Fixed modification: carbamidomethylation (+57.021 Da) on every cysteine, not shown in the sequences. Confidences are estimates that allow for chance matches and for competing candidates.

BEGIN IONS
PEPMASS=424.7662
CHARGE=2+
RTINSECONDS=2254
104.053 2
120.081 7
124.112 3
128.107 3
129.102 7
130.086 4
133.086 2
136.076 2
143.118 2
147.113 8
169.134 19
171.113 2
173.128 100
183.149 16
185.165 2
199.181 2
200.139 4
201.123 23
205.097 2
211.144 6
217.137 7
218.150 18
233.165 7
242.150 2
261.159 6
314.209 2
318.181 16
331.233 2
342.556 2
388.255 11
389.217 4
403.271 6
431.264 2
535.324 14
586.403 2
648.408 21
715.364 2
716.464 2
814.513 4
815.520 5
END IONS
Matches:
1) SLLFGIAK	99%
Mods: none; Precursor mass error: +1.3 ppm; Bond coverage: 6 of 7; Protein: Malate dehydrogenase (MDHC, B5X2Q1); Species: Salmo salar; Measured neutral mass: 847.518 Da; Specificity: one end was not made by the enzyme; Residues whose order the peaks leave open: S1-L2
Matched peaks: {"imm F": 120.081, "y1-H2O": 129.102, "y1-NH3": 130.086, "internal GI-CO": 143.118, "y1": 147.113, "internal GI": 171.113, "a2": 173.128, "y2-H2O": 200.139, "b2": 201.123, "internal FG": 205.097, "y2": 218.150, "internal LF-CO": 233.165, "internal GIA": 242.150, "internal LF": 261.159, "b3": 314.209, "internal LFG": 318.181, "y3": 331.233, "y4": 388.255, "internal FGIA": 389.217, "internal LLFG": 431.264, "y5": 535.324, "y6": 648.408}

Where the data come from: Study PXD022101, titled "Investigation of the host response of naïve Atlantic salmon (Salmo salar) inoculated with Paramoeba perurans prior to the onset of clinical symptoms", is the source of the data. Sample origin: Salmo salar. Peptides were generated by digestion with trypsin. Instrument: Q Exactive (fragmentation by HCD).